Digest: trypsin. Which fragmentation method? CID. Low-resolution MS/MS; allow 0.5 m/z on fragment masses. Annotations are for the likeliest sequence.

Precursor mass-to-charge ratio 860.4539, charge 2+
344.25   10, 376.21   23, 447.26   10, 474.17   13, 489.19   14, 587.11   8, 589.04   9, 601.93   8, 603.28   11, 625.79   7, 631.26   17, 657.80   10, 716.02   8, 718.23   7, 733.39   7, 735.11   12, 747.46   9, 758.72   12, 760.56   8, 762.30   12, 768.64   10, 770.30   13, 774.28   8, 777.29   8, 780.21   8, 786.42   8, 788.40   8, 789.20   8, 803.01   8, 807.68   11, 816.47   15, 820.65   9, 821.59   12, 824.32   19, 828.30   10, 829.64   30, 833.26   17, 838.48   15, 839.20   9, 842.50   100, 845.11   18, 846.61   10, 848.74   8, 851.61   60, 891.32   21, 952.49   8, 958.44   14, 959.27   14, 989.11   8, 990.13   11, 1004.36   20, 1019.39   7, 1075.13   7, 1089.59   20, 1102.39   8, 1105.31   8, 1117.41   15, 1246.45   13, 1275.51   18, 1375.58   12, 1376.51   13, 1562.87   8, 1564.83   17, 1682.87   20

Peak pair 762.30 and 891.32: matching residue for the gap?
The residue matching the gap of 129.02 is glutamate (E), residue mass 129.04.

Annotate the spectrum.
{"y4": 474.17, "y8": 958.44, "y10 +WM": 1275.51, "y11 +T": 1376.51, "b1 +[+229.1629]-N": 344.25, "b3 +TW": 631.26, "b4 +M": 762.30, "b5 +E": 891.32, "b6 +L": 1004.36, "b7 +L": 1117.41, "b8 +E": 1246.45, "b9 +E": 1375.58, "a3 or y5": 603.28, "precursor-18(2+)": 851.61}

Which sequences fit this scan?
[+229.1629]-NTWMELLEEAVR [secure, 99%]

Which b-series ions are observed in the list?
b1, b3, b4, b5, b6, b7, b8 and b9.